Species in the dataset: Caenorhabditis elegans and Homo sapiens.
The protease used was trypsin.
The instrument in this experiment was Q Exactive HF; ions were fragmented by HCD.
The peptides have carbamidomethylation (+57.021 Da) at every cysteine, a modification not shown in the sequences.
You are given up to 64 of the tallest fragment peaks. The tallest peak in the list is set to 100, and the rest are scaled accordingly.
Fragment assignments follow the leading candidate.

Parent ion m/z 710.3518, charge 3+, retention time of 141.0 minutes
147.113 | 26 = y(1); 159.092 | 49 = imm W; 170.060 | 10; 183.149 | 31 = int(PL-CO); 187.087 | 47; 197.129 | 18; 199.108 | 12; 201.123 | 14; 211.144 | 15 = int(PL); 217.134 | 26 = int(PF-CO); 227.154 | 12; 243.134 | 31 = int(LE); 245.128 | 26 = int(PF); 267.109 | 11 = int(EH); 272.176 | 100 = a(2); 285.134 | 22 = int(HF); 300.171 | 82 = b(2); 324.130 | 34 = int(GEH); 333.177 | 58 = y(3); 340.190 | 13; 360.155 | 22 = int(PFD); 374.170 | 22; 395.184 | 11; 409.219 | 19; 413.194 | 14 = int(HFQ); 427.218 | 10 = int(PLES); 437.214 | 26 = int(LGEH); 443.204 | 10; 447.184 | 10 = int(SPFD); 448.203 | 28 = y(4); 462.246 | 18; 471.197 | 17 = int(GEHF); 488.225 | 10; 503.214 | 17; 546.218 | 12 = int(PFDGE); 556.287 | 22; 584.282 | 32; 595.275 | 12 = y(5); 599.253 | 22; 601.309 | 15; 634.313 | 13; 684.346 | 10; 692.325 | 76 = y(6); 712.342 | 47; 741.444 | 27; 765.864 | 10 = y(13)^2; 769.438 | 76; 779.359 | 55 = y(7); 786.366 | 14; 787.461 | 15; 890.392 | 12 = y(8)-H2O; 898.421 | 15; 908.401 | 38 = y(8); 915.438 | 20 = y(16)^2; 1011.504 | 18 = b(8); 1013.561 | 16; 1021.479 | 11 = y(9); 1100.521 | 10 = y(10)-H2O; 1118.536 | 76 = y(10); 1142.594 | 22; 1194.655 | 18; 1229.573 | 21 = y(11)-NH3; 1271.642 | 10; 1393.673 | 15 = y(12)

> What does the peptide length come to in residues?
Residue count: 18.

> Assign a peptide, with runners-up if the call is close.
1) LWLGEHFQPLESPFDGEK: 0.99

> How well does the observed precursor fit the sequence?
The calculated m/z equals 710.3495; accordingly, the error equals +3.3 ppm.

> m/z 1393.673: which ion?
mz=1393.673; ion=y(12); description=the last 12 residues (FQPLESPFDGEK), charge 1+

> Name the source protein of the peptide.
ER membrane protein complex subunit 1 (emc-1, H2L0C0, Caenorhabditis elegans), residues 510 to 527.